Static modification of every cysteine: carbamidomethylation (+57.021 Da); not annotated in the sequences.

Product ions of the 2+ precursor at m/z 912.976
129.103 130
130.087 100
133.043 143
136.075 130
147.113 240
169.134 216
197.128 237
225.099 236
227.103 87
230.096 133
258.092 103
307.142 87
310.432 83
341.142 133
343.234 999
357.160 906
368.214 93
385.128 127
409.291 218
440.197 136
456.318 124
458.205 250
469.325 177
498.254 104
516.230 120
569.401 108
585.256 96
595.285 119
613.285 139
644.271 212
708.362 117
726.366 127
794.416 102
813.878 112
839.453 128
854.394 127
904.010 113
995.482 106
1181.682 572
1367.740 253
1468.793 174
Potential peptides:
  CPVTGEPLTADDIIPVK	almost certain, 99%
Cleavages seen: 8 of 16
Measured neutral mass: 1823.937 Da
Peak identities: 343.23 (y3), 357.16 (b3), 1181.68 (y11), 1367.74 (y13), 458.21 (b4), 147.11 (y1), 197.13 (int. PV), 169.13 (int. PV-CO), 644.27 (b6), 1468.79 (y14), 133.04 (a1), 613.29 (int. PLTADD), 440.20 (b4-H2O), 230.10 (a2), 129.10 (y1-H2O), 456.32 (y4), 569.40 (y5), 498.25 (int. PLTAD), 258.09 (b2), 130.09 (y1-NH3), 227.10 (int. EP)

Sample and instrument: Protease used: trypsin. Mass spectrometer: Orbitrap Exploris 480. Fragmentation method: HCD.